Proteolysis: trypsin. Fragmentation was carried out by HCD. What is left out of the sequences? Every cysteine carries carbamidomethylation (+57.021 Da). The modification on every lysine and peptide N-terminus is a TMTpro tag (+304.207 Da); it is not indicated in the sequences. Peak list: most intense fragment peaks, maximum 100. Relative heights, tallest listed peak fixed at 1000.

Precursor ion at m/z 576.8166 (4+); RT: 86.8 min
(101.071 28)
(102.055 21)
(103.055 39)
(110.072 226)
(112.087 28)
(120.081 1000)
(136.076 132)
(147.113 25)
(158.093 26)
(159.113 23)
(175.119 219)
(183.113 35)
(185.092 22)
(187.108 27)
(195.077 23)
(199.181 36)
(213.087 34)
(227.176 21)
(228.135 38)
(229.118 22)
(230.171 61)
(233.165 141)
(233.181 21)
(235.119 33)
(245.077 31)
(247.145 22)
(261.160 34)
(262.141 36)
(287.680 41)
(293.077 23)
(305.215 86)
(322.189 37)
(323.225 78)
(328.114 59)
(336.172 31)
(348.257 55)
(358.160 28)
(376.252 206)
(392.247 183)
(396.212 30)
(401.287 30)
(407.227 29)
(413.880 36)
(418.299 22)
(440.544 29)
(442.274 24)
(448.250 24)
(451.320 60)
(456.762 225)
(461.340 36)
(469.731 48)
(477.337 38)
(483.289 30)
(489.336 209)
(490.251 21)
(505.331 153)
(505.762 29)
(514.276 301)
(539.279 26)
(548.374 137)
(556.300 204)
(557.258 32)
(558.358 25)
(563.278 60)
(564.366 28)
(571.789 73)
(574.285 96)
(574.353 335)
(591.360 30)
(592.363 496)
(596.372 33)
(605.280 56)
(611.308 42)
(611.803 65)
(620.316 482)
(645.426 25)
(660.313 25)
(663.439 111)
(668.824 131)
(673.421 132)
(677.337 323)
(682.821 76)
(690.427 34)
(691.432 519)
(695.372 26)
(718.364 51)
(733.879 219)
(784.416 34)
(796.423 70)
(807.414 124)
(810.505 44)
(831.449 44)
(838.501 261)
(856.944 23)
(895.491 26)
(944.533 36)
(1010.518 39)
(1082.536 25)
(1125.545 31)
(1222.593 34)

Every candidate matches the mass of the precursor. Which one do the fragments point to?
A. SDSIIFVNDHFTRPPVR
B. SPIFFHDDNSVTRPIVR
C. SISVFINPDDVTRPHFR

SISVFINPDDVTRPHFR, listed as C.

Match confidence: 99%
Annotated peaks: 175.12 y1 +R, 322.19 y2 +F, 556.30 y4 +PH, 407.23 y6^2 +TR, 456.76 y7^2 +V, 514.28 y8^2 +D, 571.79 y9^2 +D, 620.32 y10^2 +P, 413.88 y10^3, 677.34 y11^2 +N, 733.88 y12^2 +I, 807.41 y13^2 +F, 856.94 y14^2 +V, 392.25 b1 +S, 505.33 b2 +I, 592.36 b3 +S, 691.43 b4 +V, 838.50 b5 +F, 158.09 y1-17, 539.28 y4-17, 695.37 y5-17, 796.42 y6-17, 895.49 y7-17, 448.25 y7-17^2, 1010.52 y8-17, 505.76 y8-17^2, 1125.55 y9-17, 563.28 y9-17^2, 1222.59 y10-17, 611.31 y10-18^2, 611.80 y10-17^2, 668.82 y11-17^2, 574.35 b3-18, 673.42 b4-18, 477.34 a2, 564.37 a3, 663.44 a4, 810.51 a5, 159.11 SV-28 internal, 185.09 PD-28 internal, 187.11 SV internal, 213.09 PD internal, 228.14 IN internal, 233.17 FI-28 internal, 235.12 PH internal, 247.15 VF internal, 261.16 FI internal, 328.11 PDD internal, 110.07 H immonium, 112.09 R-17 immonium, 120.08 F immonium, 305.22 whole tag